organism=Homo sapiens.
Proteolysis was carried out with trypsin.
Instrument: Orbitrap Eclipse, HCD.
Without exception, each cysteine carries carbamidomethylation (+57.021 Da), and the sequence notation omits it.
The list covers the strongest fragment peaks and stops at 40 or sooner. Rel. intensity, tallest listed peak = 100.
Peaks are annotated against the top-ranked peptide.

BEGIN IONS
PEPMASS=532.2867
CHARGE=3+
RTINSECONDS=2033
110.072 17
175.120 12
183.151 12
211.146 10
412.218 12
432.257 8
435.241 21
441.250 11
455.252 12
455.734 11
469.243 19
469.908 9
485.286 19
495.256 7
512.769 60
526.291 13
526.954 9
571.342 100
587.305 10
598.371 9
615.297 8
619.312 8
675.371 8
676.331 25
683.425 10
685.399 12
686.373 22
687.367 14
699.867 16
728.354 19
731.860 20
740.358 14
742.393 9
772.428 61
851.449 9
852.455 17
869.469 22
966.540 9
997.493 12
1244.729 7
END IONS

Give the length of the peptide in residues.
It has 13 residues.

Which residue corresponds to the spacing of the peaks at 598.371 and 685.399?
The separation is 87.028, consistent with serine (S) at residue mass 87.032.

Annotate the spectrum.
m/z 175.120: y(1) +R
m/z 571.342: y(4) +PLW
m/z 686.373: y(5) +D
m/z 412.218: y(6)^2 +H
m/z 455.734: y(7)^2 +S
m/z 997.493: y(8) +S
m/z 485.286: b(4)
m/z 598.371: b(5) +L
m/z 685.399: b(6) +S
m/z 772.428: b(7) +S
m/z 455.252: b(8)^2 +H
m/z 512.769: b(9)^2 +D
m/z 526.291: precursor-18^3
m/z 183.151: PL-28 internal
m/z 211.146: PL internal
m/z 110.072: immonium H

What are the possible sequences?
RLSQLSSHDPLWR, 0.99

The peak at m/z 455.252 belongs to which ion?
Assignment for m/z 455.252: b(8)^2, i.e. the first 8 residues (RLSQLSSH), charge 2+.

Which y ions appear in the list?
y1, y4, y5, y6, y7 and y8.

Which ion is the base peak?
m/z: 571.342 | Ion: y(4) | Description: the last 4 residues (PLWR), charge 1+